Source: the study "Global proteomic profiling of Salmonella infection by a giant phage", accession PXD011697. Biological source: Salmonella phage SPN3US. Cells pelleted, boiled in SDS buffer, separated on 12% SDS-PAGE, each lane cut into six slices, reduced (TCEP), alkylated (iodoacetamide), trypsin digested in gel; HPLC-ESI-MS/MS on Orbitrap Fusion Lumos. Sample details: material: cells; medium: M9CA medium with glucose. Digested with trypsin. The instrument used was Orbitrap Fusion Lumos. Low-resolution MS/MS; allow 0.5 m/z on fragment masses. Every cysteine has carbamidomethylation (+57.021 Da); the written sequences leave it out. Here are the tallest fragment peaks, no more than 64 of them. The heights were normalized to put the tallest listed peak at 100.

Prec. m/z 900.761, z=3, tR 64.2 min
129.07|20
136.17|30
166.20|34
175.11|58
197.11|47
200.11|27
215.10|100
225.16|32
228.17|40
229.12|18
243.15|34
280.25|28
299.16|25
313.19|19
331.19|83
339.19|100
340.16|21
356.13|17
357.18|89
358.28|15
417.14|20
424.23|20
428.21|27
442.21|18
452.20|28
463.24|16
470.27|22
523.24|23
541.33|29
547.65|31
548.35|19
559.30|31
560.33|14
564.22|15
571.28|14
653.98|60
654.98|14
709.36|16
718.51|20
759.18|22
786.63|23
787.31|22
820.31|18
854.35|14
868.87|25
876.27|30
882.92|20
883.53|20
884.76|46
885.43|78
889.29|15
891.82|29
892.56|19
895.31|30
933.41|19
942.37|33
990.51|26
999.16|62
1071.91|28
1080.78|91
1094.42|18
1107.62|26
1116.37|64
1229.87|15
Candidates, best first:
* EINLAYNNPVHEPDYQEDLDRR, 0.99
Explained intensity: 62%
Bonds covered: 14 of 21
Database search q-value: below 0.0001
From protein: Putative virion structural protein 9 (SPN3US_0082, G5DEH5)
Position in protein: 320-341
Species: Salmonella phage
Order taken from the database: E1-I2, P9-V10, P13-D14, Y15-D18, L19-D20
Fragment matches:
129.07|20 [?]
136.17|30 [immonium Y]
166.20|34 [y_2++]
175.11|58 [y_1+]
197.11|47 [?]
200.11|27 [?]
215.10|100 [a_2+]
225.16|32 [b_2-H2O+]
228.17|40 [?]
229.12|18 [?]
243.15|34 [b_2+]
280.25|28 [y_4++]
299.16|25 [?]
313.19|19 [y_2-H2O+]
331.19|83 [y_2+]
339.19|100 [b_3-H2O+]
340.16|21 [?]
356.13|17 [?]
357.18|89 [b_3+]
358.28|15 [b_3+ M+1]
417.14|20 [?]
424.23|20 [?]
428.21|27 [y_3-H2O+]
442.21|18 [a_4+]
452.20|28 [b_4-H2O+]
463.24|16 [?]
470.27|22 [b_4+]
523.24|23 [b_5-H2O+]
541.33|29 [b_5+]
547.65|31 [?]
548.35|19 [?]
559.30|31 [y_4+]
560.33|14 [y_4+ M+1]
564.22|15 [?]
571.28|14 [?]
653.98|60 [y_10++]
654.98|14 [?]
709.36|16 [y_11-H2O++]
718.51|20 [y_11++]
759.18|22 [?]
786.63|23 [?]
787.31|22 [y_12++]
820.31|18 [y_20+++]
854.35|14 [?]
868.87|25 [?]
876.27|30 [?]
882.92|20 [?]
883.53|20 [?]
884.76|46 [y_14++]
885.43|78 [?]
889.29|15 [?]
891.82|29 [?]
892.56|19 [?]
895.31|30 [?]
933.41|19 [?]
942.37|33 [y_15++]
990.51|26 [?]
999.16|62 [y_16++]
1071.91|28 [?]
1080.78|91 [y_17++]
1094.42|18 [y_8+]
1107.62|26 [?]
1116.37|64 [y_18++]
1229.87|15 [y_20++]